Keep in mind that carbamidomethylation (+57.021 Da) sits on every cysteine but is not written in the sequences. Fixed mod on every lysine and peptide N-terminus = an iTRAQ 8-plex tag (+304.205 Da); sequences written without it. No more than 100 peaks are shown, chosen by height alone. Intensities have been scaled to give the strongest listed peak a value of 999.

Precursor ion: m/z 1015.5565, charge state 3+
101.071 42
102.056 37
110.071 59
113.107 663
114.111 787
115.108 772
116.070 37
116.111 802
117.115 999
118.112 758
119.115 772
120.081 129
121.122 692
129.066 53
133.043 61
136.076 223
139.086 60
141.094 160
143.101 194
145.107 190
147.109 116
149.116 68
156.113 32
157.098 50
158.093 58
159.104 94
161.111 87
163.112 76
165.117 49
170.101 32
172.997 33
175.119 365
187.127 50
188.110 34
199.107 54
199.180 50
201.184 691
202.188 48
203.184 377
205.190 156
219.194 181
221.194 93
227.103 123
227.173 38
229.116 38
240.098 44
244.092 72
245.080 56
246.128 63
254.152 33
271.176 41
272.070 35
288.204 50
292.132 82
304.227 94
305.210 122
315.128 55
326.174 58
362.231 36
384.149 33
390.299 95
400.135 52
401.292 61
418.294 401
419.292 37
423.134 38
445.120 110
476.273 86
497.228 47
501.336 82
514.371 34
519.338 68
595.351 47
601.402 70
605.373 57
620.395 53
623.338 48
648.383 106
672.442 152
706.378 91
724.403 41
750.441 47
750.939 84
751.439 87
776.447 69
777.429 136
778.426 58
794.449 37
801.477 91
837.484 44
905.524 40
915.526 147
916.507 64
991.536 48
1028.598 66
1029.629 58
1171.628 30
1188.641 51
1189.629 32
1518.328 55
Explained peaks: y1 +R (175.119) | y2 +I (288.204) | y3 +I (401.292) | y4 +I (514.371) | y5 +S (601.402) | y6 +A (672.442) | y7 +E (801.477) | y8 +N (915.526) | y9 +I (1028.598) | y10 +C (1188.641) | b1 +L (418.294) | b2 +T (519.338) | b3 +E (648.383) | b4 +E (777.429) | b5++ +K (605.373) | b7++ +YQ (750.939) | y1-NH3 (158.093) | y2-NH3 (271.176) | y10-NH3 (1171.628) | b2-H2O (501.336) | a1 (390.299) | a3 (620.395) | int(NEA) (315.128) | Imm-Q (101.071) | Imm-E (102.056) | Imm-C(cam) (133.043) | Imm-Y (136.076) | intact tag (305.210) | reporter (113.107) | reporter (114.111) | reporter (115.108) | reporter (116.111) | reporter (117.115) | reporter (118.112) | reporter (119.115) | reporter (121.122) | b1 isotope (419.292) | b7++ isotope (751.439) | b4 isotope (778.426) | y10 isotope (1189.629)
Top hit: LTEEKYQVEQCINEASIIIR (near certain)
PTMs: only the fixed ones; Elemental formula: C119[13C]14H222N34[15N]2O42S; Matched intensity: 65%; Bonds covered: 16 of 19; From protein: Spermatid perinuclear RNA-binding protein (Strbp, Q9JKU6); Order not shown by the fragments: Y6-Q7, V8-Q10

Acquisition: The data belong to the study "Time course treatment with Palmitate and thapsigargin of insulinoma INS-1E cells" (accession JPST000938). Origin (species): Rattus rattus. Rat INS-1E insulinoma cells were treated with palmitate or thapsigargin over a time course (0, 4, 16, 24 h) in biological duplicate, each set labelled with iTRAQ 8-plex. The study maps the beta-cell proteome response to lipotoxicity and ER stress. Conditions of this sample: material: INS-1E insulinoma cells; strain: INS-1E. The sample was digested using trypsin. The measurements used LTQ Orbitrap Velos as the mass spectrometer and HCD for fragmentation.